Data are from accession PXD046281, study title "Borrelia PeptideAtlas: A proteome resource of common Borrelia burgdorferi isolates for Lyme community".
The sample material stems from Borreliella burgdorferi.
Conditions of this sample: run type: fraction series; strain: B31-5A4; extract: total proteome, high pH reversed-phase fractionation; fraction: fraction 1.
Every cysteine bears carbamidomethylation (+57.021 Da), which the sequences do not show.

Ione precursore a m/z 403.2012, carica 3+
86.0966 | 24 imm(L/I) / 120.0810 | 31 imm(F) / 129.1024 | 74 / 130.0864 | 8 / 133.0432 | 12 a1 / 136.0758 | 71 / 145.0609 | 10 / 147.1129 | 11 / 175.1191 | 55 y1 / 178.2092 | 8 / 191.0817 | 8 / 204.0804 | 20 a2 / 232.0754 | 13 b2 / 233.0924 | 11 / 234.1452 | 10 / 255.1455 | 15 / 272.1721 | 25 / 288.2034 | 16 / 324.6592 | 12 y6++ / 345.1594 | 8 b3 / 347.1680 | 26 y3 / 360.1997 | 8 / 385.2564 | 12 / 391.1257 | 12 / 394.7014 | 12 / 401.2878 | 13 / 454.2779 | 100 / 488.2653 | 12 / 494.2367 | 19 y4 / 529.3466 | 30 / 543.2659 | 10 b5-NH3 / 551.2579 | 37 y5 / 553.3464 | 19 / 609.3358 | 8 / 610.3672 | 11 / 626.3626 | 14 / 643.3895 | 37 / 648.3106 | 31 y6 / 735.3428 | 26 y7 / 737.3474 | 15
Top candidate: CAIKSPGFGDR (99%)
Monoisotopic mass: 1206.5815 Da | Precursor mass error: +0.2 ppm | Explained intensity: 36% | Backbone bonds with an ion: 8 of 10 | Precursor neutral mass: 1206.582 Da